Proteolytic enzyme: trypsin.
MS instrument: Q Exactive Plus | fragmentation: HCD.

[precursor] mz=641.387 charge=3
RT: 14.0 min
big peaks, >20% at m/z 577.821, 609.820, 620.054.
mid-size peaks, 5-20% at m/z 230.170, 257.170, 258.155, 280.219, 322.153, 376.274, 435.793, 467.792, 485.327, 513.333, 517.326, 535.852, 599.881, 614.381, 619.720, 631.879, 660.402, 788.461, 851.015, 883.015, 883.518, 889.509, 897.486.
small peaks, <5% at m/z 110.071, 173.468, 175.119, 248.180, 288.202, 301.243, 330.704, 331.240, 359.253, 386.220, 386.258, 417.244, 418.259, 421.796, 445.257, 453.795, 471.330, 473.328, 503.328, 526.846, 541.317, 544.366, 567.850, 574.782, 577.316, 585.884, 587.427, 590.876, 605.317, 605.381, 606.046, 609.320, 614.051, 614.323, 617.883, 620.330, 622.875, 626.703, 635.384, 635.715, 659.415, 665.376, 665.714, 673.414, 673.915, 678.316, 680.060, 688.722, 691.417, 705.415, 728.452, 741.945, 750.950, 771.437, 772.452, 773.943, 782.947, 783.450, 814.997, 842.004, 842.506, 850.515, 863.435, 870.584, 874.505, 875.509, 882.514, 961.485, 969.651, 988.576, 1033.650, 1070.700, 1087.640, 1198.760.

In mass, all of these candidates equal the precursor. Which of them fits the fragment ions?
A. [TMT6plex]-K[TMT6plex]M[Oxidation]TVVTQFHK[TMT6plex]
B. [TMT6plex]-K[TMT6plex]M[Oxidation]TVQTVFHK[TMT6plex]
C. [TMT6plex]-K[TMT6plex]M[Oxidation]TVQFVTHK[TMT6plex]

Answer: A, [TMT6plex]-K[TMT6plex]M[Oxidation]TVVTQFHK[TMT6plex].

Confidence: almost certain
Assigned peaks:
- H immonium, 110.07
- whole tag, 230.17
- y2++, 257.17
- y3++, 330.70
- y1, 376.27
- y4-NH3++, 386.22
- b3++, 418.26
- y5++, 445.26
- b4++, 467.79
- y2, 513.33
- b5++, 517.33
- b6++, 567.85
- b1, 587.43
- parent-CH4SO+++, 620.05
- b7-H2O++, 622.88
- b7++, 631.88
- parent-H2O+++, 635.38
- parent-NH3+++, 635.72
- y3, 660.40
- b8++, 705.42
- y4-NH3, 771.44
- b9++, 773.94
- y4, 788.46
- b4-CH4SO, 870.58
- y5, 889.51
- b5-CH4SO, 969.65
- y6, 988.58
- b5, 1033.65
- b6-CH4SO, 1070.70
- y7, 1087.64
- b7-CH4SO, 1198.76